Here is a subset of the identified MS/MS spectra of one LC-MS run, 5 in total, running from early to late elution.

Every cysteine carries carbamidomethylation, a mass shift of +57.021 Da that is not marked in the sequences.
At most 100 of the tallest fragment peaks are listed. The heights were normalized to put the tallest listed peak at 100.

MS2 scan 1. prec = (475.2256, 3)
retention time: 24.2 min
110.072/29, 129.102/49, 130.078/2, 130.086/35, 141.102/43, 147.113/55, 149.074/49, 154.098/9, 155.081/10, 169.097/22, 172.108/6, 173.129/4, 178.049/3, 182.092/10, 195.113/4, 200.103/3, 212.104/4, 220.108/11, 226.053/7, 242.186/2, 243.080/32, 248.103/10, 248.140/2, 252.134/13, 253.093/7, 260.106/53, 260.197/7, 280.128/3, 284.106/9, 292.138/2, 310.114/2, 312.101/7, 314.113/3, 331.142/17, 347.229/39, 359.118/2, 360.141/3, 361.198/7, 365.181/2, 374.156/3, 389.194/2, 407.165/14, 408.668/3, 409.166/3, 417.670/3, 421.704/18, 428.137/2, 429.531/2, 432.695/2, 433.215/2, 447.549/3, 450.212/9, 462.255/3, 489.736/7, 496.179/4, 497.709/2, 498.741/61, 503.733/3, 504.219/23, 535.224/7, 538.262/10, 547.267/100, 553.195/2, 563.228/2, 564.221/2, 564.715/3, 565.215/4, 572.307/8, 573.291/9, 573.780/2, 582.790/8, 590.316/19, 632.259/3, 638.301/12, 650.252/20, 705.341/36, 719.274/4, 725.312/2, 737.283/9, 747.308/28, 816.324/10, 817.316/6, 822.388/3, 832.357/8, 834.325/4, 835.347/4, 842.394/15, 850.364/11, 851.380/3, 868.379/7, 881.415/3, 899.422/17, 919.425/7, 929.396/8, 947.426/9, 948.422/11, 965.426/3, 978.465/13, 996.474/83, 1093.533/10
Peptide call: MQAPPGHDQDSLK
Confidence in the match: very strong, 99%
Identified fragments:
mz,ion
110.072,H immonium
129.102,y1-18
130.086,y1-17
141.102,internal AP-28
147.113,y1
155.081,internal PG
169.097,internal AP
172.108,internal QA-28
195.113,internal PP
200.103,internal QA
242.186,y2-18
243.080,b2-17
252.134,internal PPG
253.093,internal HD
260.106,b2
260.197,y2
292.138,internal PGH
310.114,internal GHD
314.113,b3-17
331.142,b3
347.229,y3
359.118,internal DQD
365.181,y10(3+)
389.194,internal PPGH
407.165,internal PGHD
409.166,b8-17(2+)
421.704,y7(2+)
450.212,y8(2+)
462.255,y4
489.736,y9-18(2+)
496.179,internal HDQD
498.741,y9(2+)
504.219,internal PPGHD
535.224,internal PGHDQ
538.262,y10-18(2+)
547.267,y10(2+)
572.307,y5-18
573.291,y5-17
573.780,y11-18(2+)
582.790,y11(2+)
590.316,y5
638.301,y12-17(2+)
650.252,internal PGHDQD
705.341,y6
842.394,y7
881.415,y8-18
899.422,y8
978.465,y9-18
996.474,y9
1093.533,y10

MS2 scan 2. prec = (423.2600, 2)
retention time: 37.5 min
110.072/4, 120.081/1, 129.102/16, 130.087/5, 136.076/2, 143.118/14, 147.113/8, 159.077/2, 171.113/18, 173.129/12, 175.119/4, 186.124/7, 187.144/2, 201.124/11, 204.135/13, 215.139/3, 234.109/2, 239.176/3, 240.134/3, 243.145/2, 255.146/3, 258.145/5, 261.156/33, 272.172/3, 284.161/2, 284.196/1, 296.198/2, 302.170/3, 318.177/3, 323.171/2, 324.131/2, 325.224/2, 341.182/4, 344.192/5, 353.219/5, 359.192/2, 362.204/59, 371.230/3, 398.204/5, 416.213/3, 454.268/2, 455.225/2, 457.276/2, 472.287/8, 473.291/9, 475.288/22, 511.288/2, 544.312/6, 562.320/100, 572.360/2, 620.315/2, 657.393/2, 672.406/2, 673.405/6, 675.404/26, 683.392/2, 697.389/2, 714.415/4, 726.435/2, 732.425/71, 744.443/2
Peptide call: LGISITGGK
Confidence in the match: very strong, 99%
Identified fragments:
mz,ion
129.102,y1-18
130.087,y1-17
143.118,a2
147.113,y1
159.077,internal TG
171.113,b2
173.129,internal IS-28
186.124,y2-18
187.144,internal IT-28
201.124,internal IS
204.135,y2
215.139,internal IT
240.134,internal GIS-18
243.145,y3-18
258.145,internal GIS
261.156,y3
284.161,internal SIT-18
284.196,b3
302.170,internal SIT
344.192,y4-18
353.219,b4-18
359.192,internal SITG
362.204,y4
371.230,b4
457.276,y5-18
475.288,y5
544.312,y6-18
562.320,y6
657.393,y7-18
675.404,y7
714.415,y8-18
732.425,y8

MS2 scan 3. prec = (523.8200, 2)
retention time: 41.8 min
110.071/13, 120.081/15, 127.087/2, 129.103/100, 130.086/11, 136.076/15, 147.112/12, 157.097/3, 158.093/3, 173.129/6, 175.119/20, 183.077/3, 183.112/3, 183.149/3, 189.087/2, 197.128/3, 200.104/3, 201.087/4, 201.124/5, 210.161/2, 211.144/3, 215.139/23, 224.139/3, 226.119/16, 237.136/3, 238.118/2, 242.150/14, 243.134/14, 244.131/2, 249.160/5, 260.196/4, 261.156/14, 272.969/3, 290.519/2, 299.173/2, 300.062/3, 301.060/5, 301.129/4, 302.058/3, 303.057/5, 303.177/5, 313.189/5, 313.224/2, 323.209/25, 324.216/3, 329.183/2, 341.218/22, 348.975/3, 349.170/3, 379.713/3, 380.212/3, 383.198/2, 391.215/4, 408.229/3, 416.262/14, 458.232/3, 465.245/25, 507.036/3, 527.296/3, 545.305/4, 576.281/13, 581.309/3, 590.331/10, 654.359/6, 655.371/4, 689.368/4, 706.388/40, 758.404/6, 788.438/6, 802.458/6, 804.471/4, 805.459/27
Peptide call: IKVLQGFNK
Confidence in the match: very strong, 99%
Identified fragments:
mz,ion
120.081,F immonium
129.103,y1-18
130.086,y1-17
147.112,y1
244.131,y2-17
261.156,y2
299.173,internal LQG
341.218,internal VLQ
408.229,y3
465.245,y4
576.281,y5-17
689.368,y6-17
706.388,y6
788.438,y7-17
805.459,y7

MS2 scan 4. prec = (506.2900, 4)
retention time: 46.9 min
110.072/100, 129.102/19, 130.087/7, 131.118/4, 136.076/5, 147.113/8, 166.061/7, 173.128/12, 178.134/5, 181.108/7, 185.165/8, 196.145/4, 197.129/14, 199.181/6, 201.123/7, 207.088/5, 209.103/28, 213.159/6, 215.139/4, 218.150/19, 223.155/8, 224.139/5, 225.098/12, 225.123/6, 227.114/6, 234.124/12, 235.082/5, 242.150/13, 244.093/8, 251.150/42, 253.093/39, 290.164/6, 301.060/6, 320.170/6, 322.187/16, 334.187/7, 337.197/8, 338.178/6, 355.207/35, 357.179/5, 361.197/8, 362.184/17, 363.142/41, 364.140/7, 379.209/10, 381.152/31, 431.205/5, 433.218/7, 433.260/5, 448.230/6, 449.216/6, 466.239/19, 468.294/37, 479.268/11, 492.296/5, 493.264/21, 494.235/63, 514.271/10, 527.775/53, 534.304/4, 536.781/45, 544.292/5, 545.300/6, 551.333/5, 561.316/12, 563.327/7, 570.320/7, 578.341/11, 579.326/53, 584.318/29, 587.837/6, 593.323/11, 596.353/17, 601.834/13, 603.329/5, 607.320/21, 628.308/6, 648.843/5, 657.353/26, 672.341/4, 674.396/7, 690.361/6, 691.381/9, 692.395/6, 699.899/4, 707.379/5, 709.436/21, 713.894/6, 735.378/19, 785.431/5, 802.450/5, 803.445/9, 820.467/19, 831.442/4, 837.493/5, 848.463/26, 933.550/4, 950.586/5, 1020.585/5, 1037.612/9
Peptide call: HDQLLQLHSIQLQLHAK
Confidence in the match: strong, 90%
Identified fragments:
mz,ion
110.072,H immonium
129.102,y1-18
130.087,y1-17
147.113,y1
181.108,internal HA-28
201.123,y2-17
209.103,internal HA
218.150,y2
223.155,internal LH-28
225.098,a2
235.082,b2-18
242.150,internal QL
244.093,internal DQ
251.150,internal LH
253.093,b2
290.164,y5-17(2+)
322.187,internal LHA
337.197,y3-18
355.207,y3
357.179,internal DQL
363.142,b3-18
379.209,internal QLH
381.152,b3
466.239,a4
468.294,y4
492.296,internal LQLH
493.264,b8(2+)
494.235,b4
527.775,b9-18(2+)
536.781,b9(2+)
579.326,y5-17
584.318,b10-18(2+)
587.837,y10(2+)
593.323,b10(2+)
596.353,y5
607.320,b5
648.843,b11-17(2+)
657.353,b11(2+)
699.899,y12-17(2+)
707.379,a6
709.436,y6
713.894,b12(2+)
735.378,b6
820.467,y7-17
831.442,b7-17
837.493,y7
848.463,b7
933.550,y8-17
950.586,y8
1020.585,y9-17
1037.612,y9

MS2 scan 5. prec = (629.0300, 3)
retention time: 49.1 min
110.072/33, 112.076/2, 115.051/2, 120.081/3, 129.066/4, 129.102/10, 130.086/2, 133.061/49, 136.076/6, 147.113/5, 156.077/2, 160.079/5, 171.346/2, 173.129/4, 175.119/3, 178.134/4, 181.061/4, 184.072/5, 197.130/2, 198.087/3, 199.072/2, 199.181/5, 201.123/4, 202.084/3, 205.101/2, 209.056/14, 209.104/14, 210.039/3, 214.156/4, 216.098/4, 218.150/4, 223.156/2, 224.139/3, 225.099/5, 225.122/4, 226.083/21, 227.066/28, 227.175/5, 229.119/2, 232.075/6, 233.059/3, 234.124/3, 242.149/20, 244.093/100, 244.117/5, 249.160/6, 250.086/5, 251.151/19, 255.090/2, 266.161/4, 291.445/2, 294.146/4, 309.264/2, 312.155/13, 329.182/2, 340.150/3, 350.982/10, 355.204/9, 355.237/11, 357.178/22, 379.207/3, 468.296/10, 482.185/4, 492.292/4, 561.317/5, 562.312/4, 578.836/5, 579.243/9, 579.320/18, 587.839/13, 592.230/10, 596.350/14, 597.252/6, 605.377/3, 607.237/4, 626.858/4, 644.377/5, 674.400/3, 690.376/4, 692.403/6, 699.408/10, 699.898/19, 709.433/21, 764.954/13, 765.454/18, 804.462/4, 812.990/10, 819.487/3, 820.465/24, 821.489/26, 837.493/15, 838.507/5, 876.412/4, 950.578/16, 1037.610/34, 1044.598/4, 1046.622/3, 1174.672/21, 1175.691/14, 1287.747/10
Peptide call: DQLLQLHSIQLQLHAK
Confidence in the match: strong, 90%
Identified fragments:
mz,ion
110.072,H immonium
129.102,y1-18
130.086,y1-17
147.113,y1
199.181,internal LL-28
201.123,y2-17
209.104,internal HA
214.156,internal QL-28
216.098,a2
218.150,y2
223.156,internal LH-28
225.099,internal HS
226.083,b2-18
227.066,b2-17
227.175,internal LL
242.149,internal QL
244.093,b2
251.151,internal LH
329.182,a3
340.150,b3-17
355.204,y3
357.178,b3
379.207,internal QLH
468.296,y4
492.292,internal LQLH
578.836,y10-18(2+)
579.320,y5-17
587.839,y10(2+)
596.350,y5
644.377,y11(2+)
692.403,y6-17
699.408,y12-18(2+)
699.898,y12-17(2+)
709.433,y6
764.954,y13(2+)
765.454,y13(2+) 13C
812.990,y14-17(2+)
820.465,y7-17
821.489,y14(2+)
837.493,y7
950.578,y8
1037.610,y9
1174.672,y10
1287.747,y11

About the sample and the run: Taxonomy: Homo sapiens. Fragmented by HCD.